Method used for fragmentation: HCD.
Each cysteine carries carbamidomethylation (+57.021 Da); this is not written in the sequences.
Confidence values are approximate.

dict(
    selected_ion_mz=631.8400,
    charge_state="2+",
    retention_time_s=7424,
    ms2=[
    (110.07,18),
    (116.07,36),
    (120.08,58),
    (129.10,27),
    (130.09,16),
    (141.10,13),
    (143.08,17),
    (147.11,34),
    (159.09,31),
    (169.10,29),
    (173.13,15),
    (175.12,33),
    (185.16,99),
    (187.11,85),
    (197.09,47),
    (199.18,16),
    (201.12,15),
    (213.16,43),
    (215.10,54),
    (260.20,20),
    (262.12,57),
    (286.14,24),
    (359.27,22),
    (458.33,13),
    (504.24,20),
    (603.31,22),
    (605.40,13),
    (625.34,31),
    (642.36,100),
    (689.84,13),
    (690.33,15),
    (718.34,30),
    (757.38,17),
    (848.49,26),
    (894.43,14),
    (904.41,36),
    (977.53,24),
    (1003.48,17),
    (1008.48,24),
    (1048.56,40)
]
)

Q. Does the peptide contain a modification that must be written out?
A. Reportable modification: yes; acetylation on the N-terminus.

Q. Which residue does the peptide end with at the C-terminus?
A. Lysine, symbol K.

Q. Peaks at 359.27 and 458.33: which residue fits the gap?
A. Gap: 99.06 | Match: valine (V) | Residue mass: 99.07

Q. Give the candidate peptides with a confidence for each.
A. (ac)-TAAENEFVVLK
Chance of being right: 0.99
Competing matches: n/a

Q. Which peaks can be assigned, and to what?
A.
a1	116.07
F immonium	120.08
y1-H2O	129.10
y1-NH3	130.09
int(AA)	143.08
y1	147.11
int(VL-CO)	185.16
a2	187.11
b2-H2O	197.09
int(VL)	213.16
b2	215.10
y2	260.20
b3	286.14
y3	359.27
y4	458.33
y5	605.40
y7	848.49
b8	904.41
y8	977.53
b9	1003.48
y9	1048.56